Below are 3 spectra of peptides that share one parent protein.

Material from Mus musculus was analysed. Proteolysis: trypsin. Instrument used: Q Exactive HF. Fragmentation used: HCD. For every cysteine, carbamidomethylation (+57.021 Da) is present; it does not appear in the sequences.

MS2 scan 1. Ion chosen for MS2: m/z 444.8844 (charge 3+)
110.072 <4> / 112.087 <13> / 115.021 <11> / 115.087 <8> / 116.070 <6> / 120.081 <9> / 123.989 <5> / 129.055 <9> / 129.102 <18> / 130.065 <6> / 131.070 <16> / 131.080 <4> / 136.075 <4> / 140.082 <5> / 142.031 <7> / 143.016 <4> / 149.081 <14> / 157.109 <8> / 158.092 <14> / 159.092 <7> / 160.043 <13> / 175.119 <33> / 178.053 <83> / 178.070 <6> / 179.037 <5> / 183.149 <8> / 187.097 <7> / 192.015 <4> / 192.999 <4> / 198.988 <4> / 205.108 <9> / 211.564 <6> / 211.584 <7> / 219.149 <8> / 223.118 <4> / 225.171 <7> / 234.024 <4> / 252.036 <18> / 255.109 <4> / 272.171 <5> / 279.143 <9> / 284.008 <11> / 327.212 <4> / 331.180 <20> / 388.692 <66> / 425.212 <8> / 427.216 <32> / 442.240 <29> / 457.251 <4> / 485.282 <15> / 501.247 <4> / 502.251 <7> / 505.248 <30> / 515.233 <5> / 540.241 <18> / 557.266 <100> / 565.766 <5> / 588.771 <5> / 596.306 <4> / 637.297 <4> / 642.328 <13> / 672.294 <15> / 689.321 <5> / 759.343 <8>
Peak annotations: y_1 at 175.12, y_4 at 505.25, y_5 2+ at 331.18, y_6 2+ at 388.69, y_10 2+ at 588.77, b_3 at 327.21, b_4 at 442.24, b_5 at 557.27, b_6 at 672.29, y_1-H2O at 157.11, y_1-NH3 at 158.09, y_6-NH3 at 759.34, b_4-NH3 at 425.21, b_5-NH3 at 540.24, Imm-R-NH3 at 112.09, Imm-W at 159.09
Call: RIGDDDRGSWR
Match confidence: 99%

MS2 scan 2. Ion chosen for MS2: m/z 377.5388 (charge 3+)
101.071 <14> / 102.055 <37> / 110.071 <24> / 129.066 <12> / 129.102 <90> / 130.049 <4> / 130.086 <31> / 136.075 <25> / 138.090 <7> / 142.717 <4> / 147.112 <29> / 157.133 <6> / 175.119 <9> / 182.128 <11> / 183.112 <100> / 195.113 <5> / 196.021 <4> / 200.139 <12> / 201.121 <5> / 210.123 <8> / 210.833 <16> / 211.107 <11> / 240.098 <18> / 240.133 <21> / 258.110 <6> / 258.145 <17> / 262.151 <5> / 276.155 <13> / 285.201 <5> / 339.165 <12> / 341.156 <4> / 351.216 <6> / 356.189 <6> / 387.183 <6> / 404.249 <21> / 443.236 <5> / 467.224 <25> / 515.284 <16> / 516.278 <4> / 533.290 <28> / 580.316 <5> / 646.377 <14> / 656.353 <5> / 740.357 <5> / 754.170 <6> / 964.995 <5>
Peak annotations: y_1 at 147.11, y_2 at 276.16, y_3 at 404.25, y_4 at 533.29, y_5 at 646.38, y_1-H2O at 129.10, y_1-NH3 at 130.09, y_2-H2O at 258.15, y_4-H2O at 515.28, y_7-H2O 2+ at 443.24, b_2-H2O at 210.12, b_2-NH3 at 211.11, b_3-H2O at 339.17, b_4-H2O at 467.22, a_1 at 101.07, a_2 at 200.14, internal-EKE at 387.18, Imm-E at 102.06
Call: QVEQLEKEK
Match confidence: 99%

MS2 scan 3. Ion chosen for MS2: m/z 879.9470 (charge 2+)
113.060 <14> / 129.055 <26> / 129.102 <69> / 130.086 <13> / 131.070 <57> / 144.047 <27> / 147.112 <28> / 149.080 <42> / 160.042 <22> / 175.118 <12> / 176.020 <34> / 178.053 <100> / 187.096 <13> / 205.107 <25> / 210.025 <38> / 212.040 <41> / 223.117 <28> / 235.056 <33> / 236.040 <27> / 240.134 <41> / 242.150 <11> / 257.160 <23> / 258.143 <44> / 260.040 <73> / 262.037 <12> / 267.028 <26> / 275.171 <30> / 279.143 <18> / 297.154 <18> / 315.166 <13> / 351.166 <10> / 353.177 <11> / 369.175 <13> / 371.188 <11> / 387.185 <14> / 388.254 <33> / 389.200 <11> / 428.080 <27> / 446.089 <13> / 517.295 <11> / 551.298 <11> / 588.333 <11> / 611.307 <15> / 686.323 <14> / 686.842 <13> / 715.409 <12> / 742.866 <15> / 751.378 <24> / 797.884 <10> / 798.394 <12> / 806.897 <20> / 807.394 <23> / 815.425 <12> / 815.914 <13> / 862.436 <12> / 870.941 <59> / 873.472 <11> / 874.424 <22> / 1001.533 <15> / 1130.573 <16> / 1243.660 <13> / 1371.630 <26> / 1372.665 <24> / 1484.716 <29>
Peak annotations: y_1 at 147.11, y_2 at 275.17, y_3 at 388.25, y_4 at 517.30, y_5 at 588.33, y_7 at 873.47, y_8 at 1001.53, y_9 at 1130.57, y_10 at 1243.66, y_12 2+ at 751.38, y_13 2+ at 815.43, b_2 at 258.14, b_3 at 387.19, b_11 at 1371.63, b_11 2+ at 686.32, b_12 at 1484.72, b_12 2+ at 742.87, b_13 2+ at 806.90, y_1-H2O at 129.10, y_1-NH3 at 130.09, y_2-H2O at 257.16, b_2-H2O at 240.13, b_3-H2O at 369.18, b_5-H2O at 611.31, b_13-H2O 2+ at 797.88, prec-H2O 2+ at 870.94, b_13 2+ isotope at 807.39
Call: EKEELEQREAELQK
Match confidence: 99%

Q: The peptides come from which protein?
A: Eukaryotic translation initiation factor 3 subunit A (Eif3a, P23116).

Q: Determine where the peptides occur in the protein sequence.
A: EKEELEQREAELQK (590-603), QVEQLEKEK (673-681), RIGDDDRGSWR (1000-1010).

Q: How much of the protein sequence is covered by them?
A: The covered part amounts to 34 of 1344 residues (3%).